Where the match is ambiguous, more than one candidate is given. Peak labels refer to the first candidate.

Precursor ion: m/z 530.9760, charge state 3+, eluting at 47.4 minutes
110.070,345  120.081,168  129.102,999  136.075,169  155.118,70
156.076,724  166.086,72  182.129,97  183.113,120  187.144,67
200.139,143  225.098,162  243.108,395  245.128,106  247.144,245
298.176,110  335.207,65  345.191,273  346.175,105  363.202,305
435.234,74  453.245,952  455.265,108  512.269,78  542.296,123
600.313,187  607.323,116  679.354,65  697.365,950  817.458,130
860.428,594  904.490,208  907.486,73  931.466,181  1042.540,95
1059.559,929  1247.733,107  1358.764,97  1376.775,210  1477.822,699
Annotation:
129.102,y(1)-H2O
1477.822,y(12)
1376.775,y(11)
120.081,imm(F)
1247.733,y(10)
1358.764,y(11)-H2O
907.486,y(7)
187.144,a(2)
Candidate peptides: {"ITELKVKEFENIK": "90%"}
Formula: C73H123N17O22
Calculated monoisotopic mass: 1589.9029 Da
Precursor error: +2.1 ppm
Explained intensity: 23%
Bonds covered: 4 of 12
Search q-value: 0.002
Protein match: Centrosomal protein of 290 kDa (CEP290, O15078)
Position in protein: 1657-1669
Species: Homo sapiens
Observed mass: 1589.906 Da
Another precursor seems to contribute: KAYPFPLSH, charge 2, m/z 530.28; its peaks: y(1) 156.076, b(2) 200.139, y(2) 243.108, b(3) 363.202, y(4) 453.245, y(5) 600.313, b(5) 607.323, y(6) 697.365, b(7) 817.458, y(7) 860.428, b(8) 904.490, y(8) 931.466

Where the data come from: Species listed for the study: Homo sapiens and Human immunodeficiency virus 1. There was no protease digestion in this experiment. MS instrument: Q Exactive HF.